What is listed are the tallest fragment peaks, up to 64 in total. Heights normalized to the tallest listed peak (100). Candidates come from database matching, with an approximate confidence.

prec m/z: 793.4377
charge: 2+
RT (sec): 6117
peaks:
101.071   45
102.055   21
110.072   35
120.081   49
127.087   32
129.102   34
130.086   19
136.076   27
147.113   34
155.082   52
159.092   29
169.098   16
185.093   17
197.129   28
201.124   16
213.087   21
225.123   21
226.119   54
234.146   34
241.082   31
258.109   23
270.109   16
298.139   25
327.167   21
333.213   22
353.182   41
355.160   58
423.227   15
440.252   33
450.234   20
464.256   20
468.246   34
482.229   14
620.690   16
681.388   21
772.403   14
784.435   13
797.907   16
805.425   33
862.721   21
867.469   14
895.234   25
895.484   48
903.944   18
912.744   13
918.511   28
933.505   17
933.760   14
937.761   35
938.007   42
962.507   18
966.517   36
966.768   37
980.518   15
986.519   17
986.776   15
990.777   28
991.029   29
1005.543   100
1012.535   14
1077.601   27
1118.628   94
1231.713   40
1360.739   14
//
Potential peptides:
  GPAEILSLNNLMVSK [99%]
Calculated mass: 1584.8545 Da | Precursor mass error: +4.0 ppm | Bond coverage: 12 of 14 | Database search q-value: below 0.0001 | Neutral mass: 1584.861 Da | Order taken from the database: G1-P2, N10-L11
Peak labels: 102.055: imm. E, 127.087: a2+, 129.102: y1-H2O+, 130.086: y1-NH3+, 147.113: y1+, 155.082: b2+, 169.098: internal-PA, 201.124: internal-LS, 226.119: b3+, 234.146: y2+, 298.139: internal-PAE, 327.167: a4+, 333.213: y3+, 355.160: b4+, 440.252: a5+, 450.234: b5-H2O+, 464.256: y4+, 468.246: b5+, 784.435: p-H2O++, 805.425: y7+, 895.484: b9+, 918.511: y8+, 1005.543: y9+, 1118.628: y10+, 1231.713: y11+, 1360.739: y12+

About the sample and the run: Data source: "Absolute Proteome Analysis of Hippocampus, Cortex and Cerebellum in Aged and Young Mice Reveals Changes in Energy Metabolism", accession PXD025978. Organism(s): Mus musculus. Sample details: strain: C57BL/10J; extract: SDS lysate, MED FASP LysC and trypsin digest. Proteins were digested with trypsin. The instrument in this experiment was Q Exactive HF; ions were fragmented by HCD.